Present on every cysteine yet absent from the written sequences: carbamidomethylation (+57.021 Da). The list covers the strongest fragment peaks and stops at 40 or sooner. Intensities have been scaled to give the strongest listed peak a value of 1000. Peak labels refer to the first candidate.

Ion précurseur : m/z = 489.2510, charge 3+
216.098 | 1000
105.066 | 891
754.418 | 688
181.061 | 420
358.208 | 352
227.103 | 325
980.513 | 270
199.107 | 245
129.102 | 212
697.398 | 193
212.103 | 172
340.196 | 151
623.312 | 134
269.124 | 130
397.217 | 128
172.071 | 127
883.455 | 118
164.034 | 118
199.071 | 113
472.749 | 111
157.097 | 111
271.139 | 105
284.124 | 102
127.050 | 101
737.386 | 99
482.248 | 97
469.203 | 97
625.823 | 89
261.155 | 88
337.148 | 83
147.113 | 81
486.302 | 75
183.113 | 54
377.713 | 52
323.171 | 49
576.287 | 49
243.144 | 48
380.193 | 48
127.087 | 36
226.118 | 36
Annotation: {"147.113": "y1", "261.155": "y2", "358.208": "y3", "486.302": "y4", "697.398": "y6", "754.418": "y7", "377.713": "y7++", "883.455": "y8", "980.513": "y9", "576.287": "y11++", "625.823": "y12++", "216.098": "b2", "129.102": "y1-H2O", "243.144": "y2-H2O", "340.196": "y3-H2O", "737.386": "y7-NH3", "482.248": "y9-NH3++", "199.071": "b2-NH3", "469.203": "b5-NH3", "157.097": "internal-VG", "172.071": "internal-GN", "199.107": "internal-PE-CO", "212.103": "internal-NP", "227.103": "internal-PE", "269.124": "internal-GNP", "271.139": "internal-VGN", "284.124": "internal-PEG", "397.217": "internal-GPNK", "623.312": "internal-PEGPNK"}
Top candidate: SQVGNPEGPNKPNK
Confidence in the match: 0.99
PTMs: none; Elemental formula: C61H100N20O22; Calculated mass: 1464.7321 Da; Precursor mass error: -0.6 ppm; Intensity explained: 74%; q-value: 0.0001; From protein: Fructose-bisphosphate aldolase (fba, P53444); Position in protein: 316-329; Taxon: Neurospora crassa; Observed mass: 1464.731 Da

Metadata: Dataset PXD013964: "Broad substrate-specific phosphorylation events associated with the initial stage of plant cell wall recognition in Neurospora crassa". The sample is from Neurospora crassa. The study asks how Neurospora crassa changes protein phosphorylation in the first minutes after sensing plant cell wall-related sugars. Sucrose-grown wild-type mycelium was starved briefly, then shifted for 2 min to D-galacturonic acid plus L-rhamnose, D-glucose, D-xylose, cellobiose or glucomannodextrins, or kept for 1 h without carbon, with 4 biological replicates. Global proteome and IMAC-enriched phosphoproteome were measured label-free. Recorded for this sample: strain: FGSC 2489; genotype: wild type; medium: Vogel's salts, pre-grown on 2% sucrose; treatment: glucomannodextrins; dose: 2 mM; time: 2 minute. Digestion of the proteins employed trypsin. For these measurements the instrument was Q Exactive.